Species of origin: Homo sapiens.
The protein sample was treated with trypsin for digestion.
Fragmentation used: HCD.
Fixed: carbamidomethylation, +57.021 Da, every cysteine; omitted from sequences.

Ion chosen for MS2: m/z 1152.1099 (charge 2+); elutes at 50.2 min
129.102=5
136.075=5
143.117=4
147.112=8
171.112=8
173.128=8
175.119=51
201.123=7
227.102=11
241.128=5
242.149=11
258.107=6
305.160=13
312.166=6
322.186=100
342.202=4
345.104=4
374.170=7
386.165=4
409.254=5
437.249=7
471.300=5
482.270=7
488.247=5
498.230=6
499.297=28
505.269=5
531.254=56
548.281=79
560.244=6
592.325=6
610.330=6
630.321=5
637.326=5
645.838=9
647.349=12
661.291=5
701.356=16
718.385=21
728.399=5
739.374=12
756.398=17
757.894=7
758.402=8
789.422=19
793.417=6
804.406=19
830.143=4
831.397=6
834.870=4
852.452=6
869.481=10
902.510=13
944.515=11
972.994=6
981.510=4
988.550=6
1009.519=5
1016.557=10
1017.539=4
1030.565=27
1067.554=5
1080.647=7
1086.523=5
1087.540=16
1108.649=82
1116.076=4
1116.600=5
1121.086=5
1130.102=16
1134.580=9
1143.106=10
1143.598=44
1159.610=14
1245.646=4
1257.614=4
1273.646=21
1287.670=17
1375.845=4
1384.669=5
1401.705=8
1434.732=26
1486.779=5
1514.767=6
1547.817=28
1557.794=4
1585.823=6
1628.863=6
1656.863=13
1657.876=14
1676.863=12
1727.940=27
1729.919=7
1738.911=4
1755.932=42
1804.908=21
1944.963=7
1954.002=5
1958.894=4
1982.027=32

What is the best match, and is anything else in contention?
1) VAATRQEIFQEQLAAVPEFR: 99%

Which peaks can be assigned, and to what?
a2 (143.12); b2 (171.11); y1 (175.12); internal-PE (227.10); b3 (242.15); internal-QE (258.11); y2-NH3 (305.16); y2 (322.19); internal-PEF (374.17); internal-QEQ (386.17); a5 (471.30); b5-NH3 (482.27); b5 (499.30); y4-NH3 (531.25); y4 (548.28); b6-NH3 (610.33); y5-NH3 (630.32); b11^2 (637.33); y5 (647.35); b12^2 (701.36); y6 (718.39); a7 (728.40); b7-NH3 (739.37); b7 (756.40); b13^2 (757.89); b13^2 M+1 (758.40); y7 (789.42); b14^2 (793.42); b8-NH3 (852.45); b8 (869.48); y8 (902.51); a9 (988.55); b9 (1016.56); y9 (1030.57); precursor-H2O^2 (1143.11); precursor-NH3^2 (1143.60); y10 (1159.61); a11 (1245.65); b11 (1273.65); y11 (1287.67); b12-NH3 (1384.67); b12 (1401.71); y12 (1434.73); y13 (1547.82); b14 (1585.82); a15 (1628.86); b15 (1656.86); b15 M+1 (1657.88); y14 (1676.86); a16 (1727.94); b16-NH3 (1738.91); b16 (1755.93); y15 (1804.91); b18 (1982.03)

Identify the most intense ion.
The peak at m/z 322.186 comes from y2, that is, the last 2 residues (FR), charge 1+.